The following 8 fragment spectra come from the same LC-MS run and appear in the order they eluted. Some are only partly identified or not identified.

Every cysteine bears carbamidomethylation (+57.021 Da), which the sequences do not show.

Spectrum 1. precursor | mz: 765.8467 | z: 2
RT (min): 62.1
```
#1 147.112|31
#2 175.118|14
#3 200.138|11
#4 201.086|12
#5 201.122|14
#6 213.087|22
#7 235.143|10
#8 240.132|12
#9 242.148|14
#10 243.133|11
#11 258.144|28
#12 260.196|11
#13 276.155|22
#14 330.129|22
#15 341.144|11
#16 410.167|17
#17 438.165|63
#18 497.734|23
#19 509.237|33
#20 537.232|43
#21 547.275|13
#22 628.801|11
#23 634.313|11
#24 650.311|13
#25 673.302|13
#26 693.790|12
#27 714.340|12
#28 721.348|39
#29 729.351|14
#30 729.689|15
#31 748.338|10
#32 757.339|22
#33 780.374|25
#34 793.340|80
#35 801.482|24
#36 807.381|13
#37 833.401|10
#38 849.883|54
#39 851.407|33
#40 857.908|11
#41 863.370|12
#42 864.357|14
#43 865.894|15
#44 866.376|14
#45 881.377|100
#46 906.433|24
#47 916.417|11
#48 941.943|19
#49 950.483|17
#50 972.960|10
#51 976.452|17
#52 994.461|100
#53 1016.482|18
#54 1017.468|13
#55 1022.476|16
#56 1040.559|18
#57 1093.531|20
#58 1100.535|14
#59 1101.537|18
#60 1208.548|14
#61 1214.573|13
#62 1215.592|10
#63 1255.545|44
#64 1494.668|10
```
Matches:
- [-17.0265]-QYYVLCSSRDEK - 0.99
Elemental formula: C66H99N17O23S | Error: -2.1 ppm | Share of listed intensity explained: 47% | Backbone bonds with an ion: 9 of 11
Explained peaks:
y(1)	147.11
y(2)	276.16
y(4)	547.28
y(5)	634.31
y(6)	721.35
y(7)	881.38
y(8)	994.46
y(8)++	497.73
y(9)	1093.53
y(10)++	628.80
b(3)	438.17
b(4)	537.23
b(5)	650.31
b(10)	1255.55
y(2)-H2O	258.14
y(7)-H2O	863.37
y(7)-NH3	864.36
y(8)-H2O	976.45
a(3)	410.17
a(4)	509.24
parent-NH3++	757.34

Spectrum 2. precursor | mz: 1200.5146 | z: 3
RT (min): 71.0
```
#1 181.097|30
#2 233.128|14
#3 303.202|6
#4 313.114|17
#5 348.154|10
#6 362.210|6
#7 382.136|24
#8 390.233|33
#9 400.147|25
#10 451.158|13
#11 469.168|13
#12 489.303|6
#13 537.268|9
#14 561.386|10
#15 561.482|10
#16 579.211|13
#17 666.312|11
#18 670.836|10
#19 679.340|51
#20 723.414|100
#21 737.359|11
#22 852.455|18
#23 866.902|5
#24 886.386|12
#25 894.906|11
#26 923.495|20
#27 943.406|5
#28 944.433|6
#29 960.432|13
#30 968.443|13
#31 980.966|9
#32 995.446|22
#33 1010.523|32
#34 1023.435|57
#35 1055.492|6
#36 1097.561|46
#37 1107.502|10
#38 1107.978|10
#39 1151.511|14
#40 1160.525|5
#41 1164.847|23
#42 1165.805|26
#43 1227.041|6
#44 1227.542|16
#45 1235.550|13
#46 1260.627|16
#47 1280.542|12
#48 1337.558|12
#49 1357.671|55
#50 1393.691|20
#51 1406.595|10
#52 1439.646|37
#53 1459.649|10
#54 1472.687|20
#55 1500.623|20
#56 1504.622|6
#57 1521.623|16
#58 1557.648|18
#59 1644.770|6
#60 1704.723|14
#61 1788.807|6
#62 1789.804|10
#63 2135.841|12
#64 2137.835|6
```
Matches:
- [+42.0106]-QGSGSSQPMEVQEGYGFGSGDDPYSSAEPHVSGVK - 0.90
Elemental formula: C152H223N41O59S | Error: -5.9 ppm | Share of listed intensity explained: 47% | Backbone bonds with an ion: 15 of 34 | Taxon: Homo sapiens
Explained peaks:
y(3)	303.20
y(4)	390.23
y(5)	489.30
y(7)	723.41
y(7)++	362.21
y(8)	852.46
y(9)	923.50
y(10)	1010.52
y(11)	1097.56
y(12)	1260.63
y(13)	1357.67
y(13)++	679.34
y(14)	1472.69
y(16)	1644.77
y(18)	1788.81
y(18)++	894.91
y(19)++	968.44
y(24)++	1235.55
y(13)-NH3++	670.84
y(18)-NH3++	886.39
y(24)-NH3++	1227.04
y(27)-NH3++	1406.60
int(PYS)	348.15
y(24)-NH3++ M+1	1227.54
y(18) M+1	1789.80

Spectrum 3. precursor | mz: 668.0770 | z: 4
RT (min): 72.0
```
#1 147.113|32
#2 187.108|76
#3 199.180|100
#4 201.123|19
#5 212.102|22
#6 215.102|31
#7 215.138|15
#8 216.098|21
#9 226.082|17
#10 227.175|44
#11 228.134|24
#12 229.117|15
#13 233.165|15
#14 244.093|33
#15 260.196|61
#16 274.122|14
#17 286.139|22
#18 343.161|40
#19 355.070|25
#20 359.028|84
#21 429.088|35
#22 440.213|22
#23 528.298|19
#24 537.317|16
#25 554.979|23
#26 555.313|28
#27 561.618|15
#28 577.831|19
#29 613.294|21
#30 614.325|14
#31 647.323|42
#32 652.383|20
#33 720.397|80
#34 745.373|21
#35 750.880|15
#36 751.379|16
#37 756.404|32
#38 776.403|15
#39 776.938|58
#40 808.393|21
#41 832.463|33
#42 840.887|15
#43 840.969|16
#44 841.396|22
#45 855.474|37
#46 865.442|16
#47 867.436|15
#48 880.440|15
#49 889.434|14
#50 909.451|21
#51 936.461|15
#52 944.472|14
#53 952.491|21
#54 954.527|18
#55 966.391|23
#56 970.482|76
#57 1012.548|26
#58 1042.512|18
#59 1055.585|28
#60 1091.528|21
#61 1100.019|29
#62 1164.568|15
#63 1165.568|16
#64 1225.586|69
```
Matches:
- ILNEDGSPNLDFKPEDQPHFDIK selected as M+1 - 0.85
- ILN[+0.9840]EDGSPNLDFKPEDQPHFDIK - 0.05
Deamidation and a 13C precursor both add about 1 Da.
Elemental formula: C119H178N30O40 | Share of listed intensity explained: 37% | Backbone bonds with an ion: 10 of 22 | Taxon: Homo sapiens
Explained peaks for the leading candidate:
y(1)	147.11
y(2)	260.20
y(6)	756.40
y(10)	1225.59
y(10)++	613.29
y(12)++	750.88
y(13)++	808.39
y(16)++	970.48
y(16)+++	647.32
y(18)++	1042.51
y(19)++	1100.02
b(2)	227.18
b(22)+++	841.40
y(7)-NH3	867.44
a(2)	199.18
int(NLD)	343.16
int(PNLD)	440.21
y(12)++ M+1	751.38

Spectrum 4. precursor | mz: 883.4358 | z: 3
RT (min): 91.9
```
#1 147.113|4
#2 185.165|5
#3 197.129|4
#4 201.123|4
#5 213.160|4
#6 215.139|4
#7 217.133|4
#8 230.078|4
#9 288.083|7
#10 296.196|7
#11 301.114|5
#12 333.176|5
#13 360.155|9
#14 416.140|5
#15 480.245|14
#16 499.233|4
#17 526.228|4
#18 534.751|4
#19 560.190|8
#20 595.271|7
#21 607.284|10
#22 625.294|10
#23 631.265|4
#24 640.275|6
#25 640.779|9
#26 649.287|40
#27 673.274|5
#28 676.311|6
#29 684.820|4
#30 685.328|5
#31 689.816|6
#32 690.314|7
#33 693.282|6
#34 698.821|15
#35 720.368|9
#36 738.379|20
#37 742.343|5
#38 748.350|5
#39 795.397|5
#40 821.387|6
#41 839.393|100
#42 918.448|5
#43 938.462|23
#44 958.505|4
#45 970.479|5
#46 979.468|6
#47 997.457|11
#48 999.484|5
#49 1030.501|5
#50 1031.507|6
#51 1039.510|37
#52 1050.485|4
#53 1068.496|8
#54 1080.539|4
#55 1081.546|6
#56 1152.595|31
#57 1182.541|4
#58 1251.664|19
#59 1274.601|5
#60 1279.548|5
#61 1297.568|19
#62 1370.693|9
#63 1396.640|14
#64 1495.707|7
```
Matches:
- ETAHSVLGSDANDVVITVPFDFGEK selected as M+1 - 0.90
Elemental formula: C117H179N29O41 | Share of listed intensity explained: 82% | Backbone bonds with an ion: 18 of 24 | Taxon: Homo sapiens
Explained peaks:
y(1)	147.11
y(3)	333.18
y(4)	480.25
y(5)	595.27
y(6)	742.34
y(7)	839.39
y(8)	938.46
y(9)	1039.51
y(10)	1152.60
y(11)	1251.66
b(5)	526.23
b(6)	625.29
b(7)	738.38
b(8)	795.40
b(10)	997.46
b(10)++	499.23
b(11)	1068.50
b(11)++	534.75
b(12)	1182.54
b(13)	1297.57
b(13)++	649.29
b(14)	1396.64
b(14)++	698.82
b(15)	1495.71
b(15)++	748.35
y(7)-H2O	821.39
b(6)-H2O	607.28
b(7)-H2O	720.37
b(11)-H2O	1050.49
b(13)-H2O	1279.55
b(13)-H2O++	640.28
b(13)-NH3++	640.78
b(14)-H2O++	689.82
b(14)-NH3++	690.31
int(VL-CO)	185.17
int(VP)	197.13
int(TV)	201.12
int(VL)	213.16
int(IT)	215.14
int(ND)	230.08
int(DAN)	301.11
int(PFD)	360.16
int(DAND)	416.14

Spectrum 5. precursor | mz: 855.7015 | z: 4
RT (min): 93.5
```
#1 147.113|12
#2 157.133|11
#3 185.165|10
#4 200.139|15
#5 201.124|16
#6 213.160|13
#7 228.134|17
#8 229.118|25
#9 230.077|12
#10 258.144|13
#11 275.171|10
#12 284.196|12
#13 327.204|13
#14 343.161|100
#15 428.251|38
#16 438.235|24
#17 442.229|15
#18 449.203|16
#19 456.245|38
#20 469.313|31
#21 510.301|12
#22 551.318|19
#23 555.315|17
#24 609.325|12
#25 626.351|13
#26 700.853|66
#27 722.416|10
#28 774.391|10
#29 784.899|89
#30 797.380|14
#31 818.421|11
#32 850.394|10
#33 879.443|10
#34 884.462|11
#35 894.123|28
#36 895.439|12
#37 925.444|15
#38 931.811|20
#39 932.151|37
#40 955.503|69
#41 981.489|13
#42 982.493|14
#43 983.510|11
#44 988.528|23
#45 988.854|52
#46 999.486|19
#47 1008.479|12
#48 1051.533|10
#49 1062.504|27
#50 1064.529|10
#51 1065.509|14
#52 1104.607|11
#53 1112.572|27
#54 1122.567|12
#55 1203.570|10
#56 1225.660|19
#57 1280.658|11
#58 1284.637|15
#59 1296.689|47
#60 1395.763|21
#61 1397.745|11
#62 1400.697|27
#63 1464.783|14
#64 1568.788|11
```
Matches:
- LDNLVAILDINRLGQSDPAPLQHQMDIYQK selected as M+1 - 0.80
Explained peaks:
y(1)	147.11
y(2)	275.17
y(3)	438.24
y(4)	551.32
y(6)	797.38
y(7)	925.44
y(8)	1062.50
y(11)	1400.70
y(11)++	700.85
y(13)	1568.79
y(13)++	784.90
y(23)+++	894.12
y(24)+++	931.81
y(25)+++	955.50
b(2)	229.12
b(3)	343.16
b(4)	456.25
b(5)	555.32
b(6)	626.35
y(2)-NH3	258.14
b(6)-NH3	609.33
a(2)	201.12
a(4)	428.25
int(LV-CO)	185.17
int(NL-CO)	200.14
int(LV)	213.16
int(NL)	228.13
int(DN)	230.08
int(LVA)	284.20
int(NLV)	327.20
int(DNLV)	442.23
y(24)+++ M+1	932.15

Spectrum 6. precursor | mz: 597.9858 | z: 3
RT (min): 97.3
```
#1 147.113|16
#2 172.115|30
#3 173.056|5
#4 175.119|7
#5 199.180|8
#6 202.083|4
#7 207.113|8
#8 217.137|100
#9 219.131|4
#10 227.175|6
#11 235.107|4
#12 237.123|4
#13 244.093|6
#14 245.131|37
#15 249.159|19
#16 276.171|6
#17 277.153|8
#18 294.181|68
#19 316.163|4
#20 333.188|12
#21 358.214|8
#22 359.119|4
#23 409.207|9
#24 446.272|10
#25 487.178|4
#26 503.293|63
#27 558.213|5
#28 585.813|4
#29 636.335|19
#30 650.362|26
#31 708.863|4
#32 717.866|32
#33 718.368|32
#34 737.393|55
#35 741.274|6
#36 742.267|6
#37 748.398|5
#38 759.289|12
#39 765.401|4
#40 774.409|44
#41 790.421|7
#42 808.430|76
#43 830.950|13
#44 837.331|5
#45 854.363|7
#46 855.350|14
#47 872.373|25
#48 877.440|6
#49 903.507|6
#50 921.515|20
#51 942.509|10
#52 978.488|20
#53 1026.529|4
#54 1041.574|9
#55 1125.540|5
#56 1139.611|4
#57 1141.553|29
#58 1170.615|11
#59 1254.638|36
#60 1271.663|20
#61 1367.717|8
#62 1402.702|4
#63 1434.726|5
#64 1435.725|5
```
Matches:
- MLLYTEVTRYLDFK - 0.99
Elemental formula: C84H130N18O23S | Error: +4.4 ppm | Share of listed intensity explained: 49% | Backbone bonds with an ion: 10 of 13
Explained peaks:
y(1)	147.11
y(2)	294.18
y(3)	409.21
y(7)	942.51
y(8)	1041.57
y(9)	1170.62
y(9)++	585.81
y(10)	1271.66
y(10)++	636.34
y(11)	1434.73
y(11)++	717.87
y(12)++	774.41
y(13)++	830.95
b(2)	245.13
b(3)	358.21
y(2)-H2O	276.17
y(2)-NH3	277.15
y(10)-NH3	1254.64
y(11)-H2O++	708.86
y(12)-H2O++	765.40
a(2)	217.14
int(LL-CO)	199.18
int(LL)	227.18
y(11)++ M+1	718.37
y(11) M+1	1435.73

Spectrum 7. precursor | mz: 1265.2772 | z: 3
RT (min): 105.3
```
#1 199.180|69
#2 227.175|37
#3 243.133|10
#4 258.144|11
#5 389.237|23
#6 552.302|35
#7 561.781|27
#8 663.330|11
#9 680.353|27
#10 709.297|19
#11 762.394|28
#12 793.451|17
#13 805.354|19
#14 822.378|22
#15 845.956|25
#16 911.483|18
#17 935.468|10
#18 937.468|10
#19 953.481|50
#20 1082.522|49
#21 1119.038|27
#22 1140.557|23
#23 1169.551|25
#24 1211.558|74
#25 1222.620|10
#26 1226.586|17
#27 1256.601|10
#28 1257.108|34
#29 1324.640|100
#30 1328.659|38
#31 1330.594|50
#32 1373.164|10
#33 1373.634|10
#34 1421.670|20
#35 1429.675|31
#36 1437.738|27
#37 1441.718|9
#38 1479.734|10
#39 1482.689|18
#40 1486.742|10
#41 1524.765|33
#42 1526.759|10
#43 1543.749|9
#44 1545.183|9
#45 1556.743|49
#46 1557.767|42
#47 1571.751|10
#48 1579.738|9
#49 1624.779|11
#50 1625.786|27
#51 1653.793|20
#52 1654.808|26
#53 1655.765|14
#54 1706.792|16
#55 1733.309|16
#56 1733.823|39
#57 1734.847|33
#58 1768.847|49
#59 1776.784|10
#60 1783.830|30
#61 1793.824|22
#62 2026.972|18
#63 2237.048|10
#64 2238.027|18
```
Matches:
- LITGCYNILANHADPNSGLDESILEECLQYLEK selected as M+1 - 0.90
Elemental formula: C164H258N42O57S2 | Share of listed intensity explained: 62% | Backbone bonds with an ion: 20 of 32 | Taxon: Homo sapiens
Explained peaks:
y(3)	389.24
y(4)	552.30
y(5)	680.35
y(6)	793.45
y(7)	953.48
y(8)	1082.52
y(9)	1211.56
y(10)	1324.64
y(11)	1437.74
y(12)	1524.77
y(14)	1768.85
y(19)	2237.05
y(19)++	1119.04
y(24)++	1373.16
y(25)++	1429.68
y(28)++	1624.78
y(30)++	1733.31
y(31)++	1783.83
b(2)	227.18
b(7)	822.38
b(8)	935.47
b(13)	1441.72
b(14)	1556.74
b(15)	1653.79
y(2)-H2O	258.14
y(5)-NH3	663.33
b(7)-NH3	805.35
b(22)-H2O++	1169.55
b(23)-NH3++	1226.59
a(2)	199.18
int(LE)	243.13
b(15) M+1	1654.81
y(30)++ M+1	1733.82

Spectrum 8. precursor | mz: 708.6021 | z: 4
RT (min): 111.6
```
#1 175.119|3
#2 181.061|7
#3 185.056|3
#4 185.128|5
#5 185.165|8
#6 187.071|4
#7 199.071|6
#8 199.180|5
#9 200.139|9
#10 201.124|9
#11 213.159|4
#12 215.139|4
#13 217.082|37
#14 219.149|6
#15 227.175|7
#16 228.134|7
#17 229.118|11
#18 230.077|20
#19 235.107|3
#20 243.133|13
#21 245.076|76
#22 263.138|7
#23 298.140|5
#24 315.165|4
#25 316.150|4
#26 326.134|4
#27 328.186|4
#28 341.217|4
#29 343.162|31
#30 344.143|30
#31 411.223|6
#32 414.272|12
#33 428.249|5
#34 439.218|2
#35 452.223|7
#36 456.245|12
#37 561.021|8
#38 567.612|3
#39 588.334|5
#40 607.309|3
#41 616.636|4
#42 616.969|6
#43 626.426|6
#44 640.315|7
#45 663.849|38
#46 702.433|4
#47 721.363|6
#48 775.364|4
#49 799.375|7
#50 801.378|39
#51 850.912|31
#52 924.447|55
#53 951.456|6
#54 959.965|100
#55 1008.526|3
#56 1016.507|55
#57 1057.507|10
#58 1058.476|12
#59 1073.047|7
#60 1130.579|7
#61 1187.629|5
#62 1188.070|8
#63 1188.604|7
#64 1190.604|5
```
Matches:
- DEVLDNLLAFVCDIRPEIHENYR selected as M+1 - 0.90
Elemental formula: C124H192N34O40S | Share of listed intensity explained: 84% | Backbone bonds with an ion: 14 of 22 | Taxon: Homo sapiens
Explained peaks:
y(1)	175.12
y(3)	452.22
y(8)	1057.51
y(9)++	607.31
y(10)++	663.85
y(11)++	721.36
y(12)++	801.38
y(13)++	850.91
y(13)+++	567.61
y(14)++	924.45
y(14)+++	616.64
y(15)++	959.97
y(15)+++	640.32
y(16)++	1016.51
y(17)++	1073.05
b(2)	245.08
b(3)	344.14
b(7)	799.38
b(10)	1130.58
y(15)-NH3++	951.46
b(3)-H2O	326.13
b(4)-H2O	439.22
a(2)	217.08
a(3)	316.15
int(LA)	185.13
int(VL-CO)	185.17
int(LL-CO)	199.18
int(NL-CO)	200.14
int(EV-CO)	201.12
int(VL)	213.16
int(EI-CO)	215.14
int(LL)	227.18
int(NL)	228.13
int(EV)	229.12
int(DN)	230.08
int(EI)	243.13
int(VLD)	328.19
int(NLL)	341.22
int(LDN)	343.16
int(LDNL)	456.25
y(14)+++ M+1	616.97

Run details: Taxon: Homo sapiens. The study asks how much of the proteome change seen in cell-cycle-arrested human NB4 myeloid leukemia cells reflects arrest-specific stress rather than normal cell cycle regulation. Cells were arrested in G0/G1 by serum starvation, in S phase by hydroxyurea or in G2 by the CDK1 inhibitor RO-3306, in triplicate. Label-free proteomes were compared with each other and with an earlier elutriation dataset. Conditions of this sample: strain: NB4; material: cells; medium: RPMI-1640; method: label-free nanoLC-MS/MS, Q Exactive, Top10 HCD. Digestion was done with trypsin. The technique used to fragment the peptides was HCD.